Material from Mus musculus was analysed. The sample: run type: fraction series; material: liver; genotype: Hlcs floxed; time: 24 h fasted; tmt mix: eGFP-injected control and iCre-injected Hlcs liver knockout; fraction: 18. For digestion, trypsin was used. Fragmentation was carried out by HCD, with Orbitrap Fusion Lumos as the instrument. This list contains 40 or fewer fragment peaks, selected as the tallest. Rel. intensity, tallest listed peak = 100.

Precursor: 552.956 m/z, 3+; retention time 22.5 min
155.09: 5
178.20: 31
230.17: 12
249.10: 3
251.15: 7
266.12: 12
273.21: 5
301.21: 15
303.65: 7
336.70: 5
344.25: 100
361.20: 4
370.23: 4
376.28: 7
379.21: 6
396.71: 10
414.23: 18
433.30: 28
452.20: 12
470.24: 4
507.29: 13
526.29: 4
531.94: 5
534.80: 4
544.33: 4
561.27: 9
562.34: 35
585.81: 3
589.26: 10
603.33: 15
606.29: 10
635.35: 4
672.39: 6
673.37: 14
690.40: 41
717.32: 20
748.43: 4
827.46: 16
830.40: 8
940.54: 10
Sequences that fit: {"[TMT6plex]-AC[Trioxidation]HQLHQEGK[TMT6plex]": "fairly high"}
Modifications: a TMT 6/10/11-plex tag on the N-terminus, trioxidation on C2 and a TMT 6/10/11-plex tag on K10
Chemical formula: C63[13C]8H115N19[15N]2O22S
Intensity explained: 61%
Backbone bonds with an ion: 9 of 9
Protein match: Aflatoxin B1 aldehyde reductase member 2 (Akr7a2, Q8CG76)
Residues: 163-172
Precursor neutral mass: 1655.846 Da
Annotation:
155.09: 5 <n/a>
178.20: 31 <n/a>
230.17: 12 <cleaved tag>
249.10: 3 <n/a>
251.15: 7 <internal LH>
266.12: 12 <internal HQ>
273.21: 5 <a1>
301.21: 15 <b1>
303.65: 7 <n/a>
336.70: 5 <y4-H2O++>
344.25: 100 <n/a>
361.20: 4 <n/a>
370.23: 4 <n/a>
376.28: 7 <y1>
379.21: 6 <internal HQL>
396.71: 10 <n/a>
414.23: 18 <y5++>
433.30: 28 <y2>
452.20: 12 <b2>
470.24: 4 <n/a>
507.29: 13 <n/a>
526.29: 4 <y7-NH3++>
531.94: 5 <n/a>
534.80: 4 <y7++>
544.33: 4 <y3-H2O>
561.27: 9 <a3>
562.34: 35 <y3>
585.81: 3 <n/a>
589.26: 10 <b3>
603.33: 15 <y8++>
606.29: 10 <n/a>
635.35: 4 <n/a>
672.39: 6 <y4-H2O>
673.37: 14 <y4-NH3>
690.40: 41 <y4>
717.32: 20 <b4>
748.43: 4 <n/a>
827.46: 16 <y5>
830.40: 8 <b5>
940.54: 10 <y6>